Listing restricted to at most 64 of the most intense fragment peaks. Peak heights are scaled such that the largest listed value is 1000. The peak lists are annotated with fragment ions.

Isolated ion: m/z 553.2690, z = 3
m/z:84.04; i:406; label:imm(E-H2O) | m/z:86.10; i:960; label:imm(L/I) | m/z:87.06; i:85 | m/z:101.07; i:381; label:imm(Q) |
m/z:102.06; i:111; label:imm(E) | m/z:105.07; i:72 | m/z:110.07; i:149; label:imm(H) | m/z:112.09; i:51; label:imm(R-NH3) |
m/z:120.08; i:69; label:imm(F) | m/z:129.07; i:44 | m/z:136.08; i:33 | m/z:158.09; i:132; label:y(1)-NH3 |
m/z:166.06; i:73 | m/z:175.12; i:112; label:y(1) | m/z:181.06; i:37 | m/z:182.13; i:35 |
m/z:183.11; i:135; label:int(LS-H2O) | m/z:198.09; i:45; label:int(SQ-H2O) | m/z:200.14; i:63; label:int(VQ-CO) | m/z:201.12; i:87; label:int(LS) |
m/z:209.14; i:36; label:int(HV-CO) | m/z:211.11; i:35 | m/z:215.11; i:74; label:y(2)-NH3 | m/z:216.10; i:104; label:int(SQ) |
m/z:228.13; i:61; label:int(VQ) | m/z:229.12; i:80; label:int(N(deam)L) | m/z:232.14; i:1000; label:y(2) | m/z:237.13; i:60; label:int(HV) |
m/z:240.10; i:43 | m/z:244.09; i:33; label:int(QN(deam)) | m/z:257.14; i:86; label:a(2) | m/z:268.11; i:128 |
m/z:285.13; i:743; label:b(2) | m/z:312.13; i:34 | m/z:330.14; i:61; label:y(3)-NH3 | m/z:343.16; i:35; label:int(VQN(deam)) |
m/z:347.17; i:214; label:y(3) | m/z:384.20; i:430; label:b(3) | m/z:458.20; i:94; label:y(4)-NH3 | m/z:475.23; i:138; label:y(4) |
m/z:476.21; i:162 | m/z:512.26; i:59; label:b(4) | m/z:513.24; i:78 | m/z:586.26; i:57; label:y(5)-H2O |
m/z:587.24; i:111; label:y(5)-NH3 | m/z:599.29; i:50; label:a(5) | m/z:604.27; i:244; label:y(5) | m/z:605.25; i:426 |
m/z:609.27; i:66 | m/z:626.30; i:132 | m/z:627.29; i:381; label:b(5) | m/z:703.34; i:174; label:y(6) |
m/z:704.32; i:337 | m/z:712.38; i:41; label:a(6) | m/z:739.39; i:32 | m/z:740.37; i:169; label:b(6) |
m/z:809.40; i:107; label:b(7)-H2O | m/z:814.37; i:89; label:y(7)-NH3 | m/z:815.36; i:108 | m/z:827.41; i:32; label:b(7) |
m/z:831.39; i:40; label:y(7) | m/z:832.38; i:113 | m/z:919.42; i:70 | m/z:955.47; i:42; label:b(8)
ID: FHVQN(deam)LSQVEQDGR
Certainty: more likely than not, 70%
Close rivals: FHVQ(deam)NLSQVEQDGR - less likely, 20%
Neutral mass: 1656.785 Da

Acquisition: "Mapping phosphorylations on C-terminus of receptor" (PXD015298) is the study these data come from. Recorded for this sample: organism: Spodoptera frugiperda; extract: in-gel tryptic digest. Cleaved with trypsin. The mass spectrometer used for acquisition was Q Exactive HF. Fragment peaks have been charge-reduced to 1+ wherever their charge could be determined.